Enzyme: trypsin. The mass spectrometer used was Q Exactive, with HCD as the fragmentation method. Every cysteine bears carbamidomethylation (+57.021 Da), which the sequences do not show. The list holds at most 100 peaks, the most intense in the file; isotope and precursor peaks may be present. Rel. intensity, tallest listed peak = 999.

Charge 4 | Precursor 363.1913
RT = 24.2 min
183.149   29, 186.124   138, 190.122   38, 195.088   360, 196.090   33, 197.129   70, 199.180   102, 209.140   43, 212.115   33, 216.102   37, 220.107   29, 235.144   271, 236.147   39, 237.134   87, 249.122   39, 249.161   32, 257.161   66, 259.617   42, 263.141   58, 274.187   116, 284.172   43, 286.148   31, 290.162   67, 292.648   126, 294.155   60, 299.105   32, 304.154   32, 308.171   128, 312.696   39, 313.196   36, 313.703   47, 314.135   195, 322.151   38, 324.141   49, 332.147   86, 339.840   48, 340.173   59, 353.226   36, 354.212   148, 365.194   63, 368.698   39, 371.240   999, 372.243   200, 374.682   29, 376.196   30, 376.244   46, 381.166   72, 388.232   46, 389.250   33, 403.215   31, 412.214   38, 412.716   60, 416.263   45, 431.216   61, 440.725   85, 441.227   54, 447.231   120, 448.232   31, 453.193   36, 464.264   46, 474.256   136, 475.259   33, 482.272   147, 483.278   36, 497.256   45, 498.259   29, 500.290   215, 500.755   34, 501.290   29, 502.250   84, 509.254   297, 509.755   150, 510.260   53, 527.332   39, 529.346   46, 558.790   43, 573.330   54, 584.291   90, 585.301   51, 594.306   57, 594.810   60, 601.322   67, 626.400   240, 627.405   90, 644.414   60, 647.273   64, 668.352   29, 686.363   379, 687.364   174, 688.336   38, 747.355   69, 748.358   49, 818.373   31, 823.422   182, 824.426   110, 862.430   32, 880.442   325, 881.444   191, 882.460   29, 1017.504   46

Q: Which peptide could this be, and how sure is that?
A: YVAVHGHWEPVR - 0.99

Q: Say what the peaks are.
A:
| m/z | ion |
|---|---|
| 186.124 | y3 2+ |
| 195.088 | int(HG) |
| 196.090 | int(HG) 13C |
| 197.129 | int(PV) |
| 209.140 | int(VH-CO) |
| 235.144 | a2 |
| 236.147 | a2 13C |
| 237.134 | int(VH) |
| 257.161 | y2-NH3 |
| 263.141 | b2 |
| 274.187 | y2 |
| 294.155 | y7 3+ |
| 308.171 | int(AVH) |
| 332.147 | int(HGH) |
| 339.840 | y8 3+ |
| 340.173 | y8 3+ 13C |
| 354.212 | y3-NH3 |
| 365.194 | int(AVHG) |
| 371.240 | y3 |
| 372.243 | y3 13C |
| 381.166 | int(GHW) |
| 403.215 | y6-H2O 2+ |
| 412.214 | y6 2+ |
| 431.216 | int(VHGH) |
| 440.725 | y7 2+ |
| 441.227 | y7 2+ 13C |
| 482.272 | y4-H2O |
| 483.278 | y4-H2O 13C |
| 509.254 | y8 2+ |
| 509.755 | y8 2+ 13C |
| 510.260 | y8 2+ 13C2 |
| 558.790 | y9 2+ |
| 594.306 | y10 2+ |
| 594.810 | y10 2+ 13C |
| 668.352 | y5-H2O |
| 686.363 | y5 |
| 687.364 | y5 13C |
| 823.422 | y6 |
| 824.426 | y6 13C |
| 862.430 | y7-H2O |
| 880.442 | y7 |
| 881.444 | y7 13C |
| 1017.504 | y8 |

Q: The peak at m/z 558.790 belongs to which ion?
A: Assignment for m/z 558.790: y9 2+, i.e. the last 9 residues (VHGHWEPVR), charge 2+.

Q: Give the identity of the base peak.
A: The ion at m/z 371.240 is y3, corresponding to the last 3 residues (PVR), charge 1+.

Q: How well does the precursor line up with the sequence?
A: Calculated m/z: 363.1901; error: +3.3 ppm.